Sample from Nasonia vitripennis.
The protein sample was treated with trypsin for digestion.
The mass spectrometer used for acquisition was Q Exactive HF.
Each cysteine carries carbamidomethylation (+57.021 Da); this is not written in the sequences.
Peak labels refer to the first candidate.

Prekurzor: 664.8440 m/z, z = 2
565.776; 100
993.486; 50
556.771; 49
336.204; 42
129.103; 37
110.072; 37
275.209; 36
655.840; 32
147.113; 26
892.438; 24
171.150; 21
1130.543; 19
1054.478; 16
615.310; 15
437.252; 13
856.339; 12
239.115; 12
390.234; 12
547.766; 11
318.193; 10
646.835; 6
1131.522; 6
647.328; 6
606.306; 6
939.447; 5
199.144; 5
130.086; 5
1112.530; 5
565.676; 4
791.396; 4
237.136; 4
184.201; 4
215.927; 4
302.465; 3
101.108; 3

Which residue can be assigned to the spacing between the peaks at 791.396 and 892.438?
The difference is 101.042, which corresponds to threonine (T), residue mass 101.048.

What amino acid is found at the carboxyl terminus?
It is lysine (K).

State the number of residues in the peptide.
Residues: 12.

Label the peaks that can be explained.
m/z 147.113: y(1)
m/z 275.209: y(2)
m/z 390.234: y(3)
m/z 606.306: y(5)
m/z 791.396: y(7)
m/z 892.438: y(8)
m/z 993.486: y(9)
m/z 1130.543: y(10)
m/z 565.776: y(10)++
m/z 615.310: y(11)++
m/z 199.144: b(2)
m/z 336.204: b(3)
m/z 437.252: b(4)
m/z 939.447: b(9)
m/z 1054.478: b(10)
m/z 129.103: y(1)-H2O
m/z 130.086: y(1)-NH3
m/z 1112.530: y(10)-H2O
m/z 556.771: y(10)-H2O++
m/z 318.193: b(3)-H2O
m/z 171.150: a(2)
m/z 655.840: p-H2O++
m/z 237.136: internal VH
m/z 239.115: internal HT
m/z 101.108: Imm-K
m/z 110.072: Imm-H

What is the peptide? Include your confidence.
VVHTTNATDDKK, almost certain

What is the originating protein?
Transcription factor BTF3 (100114193, A0A7M7GC88), residues 27 to 38.

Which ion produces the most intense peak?
The peak at m/z 565.776 is assigned to y(10)++, which represents the last 10 residues (HTTNATDDKK), charge 2+.

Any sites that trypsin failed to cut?
Yes, 1; the enzyme did not cut after K11.